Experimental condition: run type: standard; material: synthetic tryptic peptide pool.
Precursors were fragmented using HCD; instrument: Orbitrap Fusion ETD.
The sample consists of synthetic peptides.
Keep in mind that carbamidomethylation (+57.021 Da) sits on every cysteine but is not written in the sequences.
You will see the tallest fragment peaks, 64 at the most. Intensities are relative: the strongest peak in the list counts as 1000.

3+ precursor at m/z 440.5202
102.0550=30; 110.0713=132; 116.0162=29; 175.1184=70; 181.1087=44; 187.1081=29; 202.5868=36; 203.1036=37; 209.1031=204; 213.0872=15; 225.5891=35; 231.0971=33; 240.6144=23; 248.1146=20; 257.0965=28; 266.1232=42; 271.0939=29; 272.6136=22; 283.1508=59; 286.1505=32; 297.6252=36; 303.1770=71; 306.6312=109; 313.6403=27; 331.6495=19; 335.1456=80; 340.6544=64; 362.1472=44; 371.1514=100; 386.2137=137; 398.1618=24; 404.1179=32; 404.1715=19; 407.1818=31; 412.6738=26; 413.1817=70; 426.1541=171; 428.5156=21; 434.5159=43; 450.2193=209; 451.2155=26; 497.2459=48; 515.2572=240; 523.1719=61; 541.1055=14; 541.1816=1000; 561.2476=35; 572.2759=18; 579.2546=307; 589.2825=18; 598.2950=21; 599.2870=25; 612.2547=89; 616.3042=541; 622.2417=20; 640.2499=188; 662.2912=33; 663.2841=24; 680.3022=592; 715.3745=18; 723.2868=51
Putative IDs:
1. HAGCDVTEM(+15.99)QR: 0.99
Monoisotopic mass: 1318.5394 Da
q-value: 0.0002
Residues the ladder does not order: H1-A2, E8-M9
Assignments: immonium E 102.0550, immonium H 110.0713, y(1) 175.1184, a(2) 181.1087, int TE-CO 203.1036, b(2) 209.1031, int TE-H2O 213.0872, int TE 231.0971, b(3)-H2O 248.1146, b(3) 266.1232, b(5) 2+ 271.0939, y(2)-NH3 286.1505, y(2) 303.1770, y(5)-H2O 2+ 331.6495, y(5) 2+ 340.6544, b(7)-H2O 2+ 362.1472, b(7) 2+ 371.1514, y(3)-CH4SO 386.2137, a(4) 398.1618, int AGCD 404.1179, b(4) 426.1541, prec-H2O 3+ 434.5159, y(4)-CH4SO 515.2572, b(5)-H2O 523.1719, b(5) 541.1816, y(4)-H2O 561.2476, y(4) 579.2546, a(6) 612.2547, y(5)-CH4SO 616.3042, b(6)-H2O 622.2417, b(6) 640.2499, y(5)-H2O 662.2912, y(5)-H2O M+1 663.2841, y(5) 680.3022, y(6)-CH4SO 715.3745, b(7)-H2O 723.2868